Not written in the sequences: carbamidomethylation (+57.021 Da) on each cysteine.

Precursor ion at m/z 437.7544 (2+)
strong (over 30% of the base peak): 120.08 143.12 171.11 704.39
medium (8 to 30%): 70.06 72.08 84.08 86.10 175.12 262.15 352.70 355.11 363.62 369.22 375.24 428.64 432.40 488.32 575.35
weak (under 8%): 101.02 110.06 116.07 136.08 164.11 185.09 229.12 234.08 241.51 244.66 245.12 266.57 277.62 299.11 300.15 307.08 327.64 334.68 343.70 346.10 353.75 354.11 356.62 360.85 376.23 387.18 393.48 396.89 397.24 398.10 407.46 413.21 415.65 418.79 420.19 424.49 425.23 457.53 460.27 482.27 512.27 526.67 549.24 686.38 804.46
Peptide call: AVESLLSR
Est. probability: 0.99
PTMs: none | Molecular formula: C37H67N11O13 | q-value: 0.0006 | From protein: SAM-dependent methyltransferase (HFX_1144, I3R3Q0) | Protein's organism: Haloferax mediterranei | Observed mass: 873.494 Da | Residues the ladder does not order: A1-V2
Peak labels:
72.08,V immonium
86.10,L/I immonium
143.12,a2
171.11,b2
175.12,y1
229.12,VE internal
244.66,y4++
245.12,y2-NH3
262.15,y2
300.15,b3
343.70,y6-H2O++
352.70,y6++
375.24,y3
387.18,b4
482.27,b5-H2O
488.32,y4
575.35,y5
686.38,y6-H2O
704.39,y6

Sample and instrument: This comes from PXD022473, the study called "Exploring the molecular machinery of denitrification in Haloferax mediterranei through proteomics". The biological material was derived from Haloferax mediterranei ATCC 33500. Sample details: strain: R-4 (ATCC 33500); material: membrane fraction (detergent micelles); genotype: wild type; treatment: anaerobic with 50 mM nitrate (denitrifying); time: 6 days anaerobic incubation; medium: 20% salt water with 0.5% yeast extract; extract: Triton X-100 solubilised membrane proteins; method: reversed-phase peptide LC, positive ESI QTOF, Auto MS/MS. Proteolytic enzyme: trypsin. Fragmentation | CID.